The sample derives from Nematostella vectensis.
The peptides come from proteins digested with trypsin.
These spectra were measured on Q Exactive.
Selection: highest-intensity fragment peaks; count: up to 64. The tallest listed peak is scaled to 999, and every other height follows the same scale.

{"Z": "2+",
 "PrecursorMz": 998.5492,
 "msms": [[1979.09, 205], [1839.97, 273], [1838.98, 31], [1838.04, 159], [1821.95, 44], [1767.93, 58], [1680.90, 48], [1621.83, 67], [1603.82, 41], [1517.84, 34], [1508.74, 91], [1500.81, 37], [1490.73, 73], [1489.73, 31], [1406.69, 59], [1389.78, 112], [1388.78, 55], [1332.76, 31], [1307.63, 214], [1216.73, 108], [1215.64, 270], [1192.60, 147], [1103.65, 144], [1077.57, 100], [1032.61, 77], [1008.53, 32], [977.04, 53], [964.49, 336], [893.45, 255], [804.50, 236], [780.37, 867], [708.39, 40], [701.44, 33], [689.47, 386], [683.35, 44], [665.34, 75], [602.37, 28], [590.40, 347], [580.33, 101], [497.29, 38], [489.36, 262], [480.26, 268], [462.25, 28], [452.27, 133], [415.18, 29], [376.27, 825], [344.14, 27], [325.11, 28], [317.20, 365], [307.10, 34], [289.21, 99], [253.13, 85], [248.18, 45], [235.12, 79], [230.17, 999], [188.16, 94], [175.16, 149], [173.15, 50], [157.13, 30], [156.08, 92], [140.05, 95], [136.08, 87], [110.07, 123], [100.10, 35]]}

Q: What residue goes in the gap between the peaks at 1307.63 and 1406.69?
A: Peak-to-peak difference 99.06; matches valine (V), residue mass 99.07.

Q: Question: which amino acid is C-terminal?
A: Lysine, i.e. K.

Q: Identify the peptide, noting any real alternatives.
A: [+229.1629]-SYQGDIAIDDVTIK[+229.1629] [0.99]

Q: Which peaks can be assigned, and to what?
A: imm(Y) 136.08, whole tag 230.17, a1 289.21, b1 317.20, int. IDD 344.14, y1 376.27, int. AIDD 415.18, a2 452.27, b2-18 462.25, b2 480.26, y2 489.36, a3 580.33, y3 590.40, b4 665.34, y4 689.47, b5 780.37, y5 804.50, b6 893.45, b7 964.49, y7 1032.61, b8 1077.57, y8 1103.65, b9 1192.60, y9 1216.73, b10 1307.63, y11 1388.78, b11 1406.69, b12-18 1489.73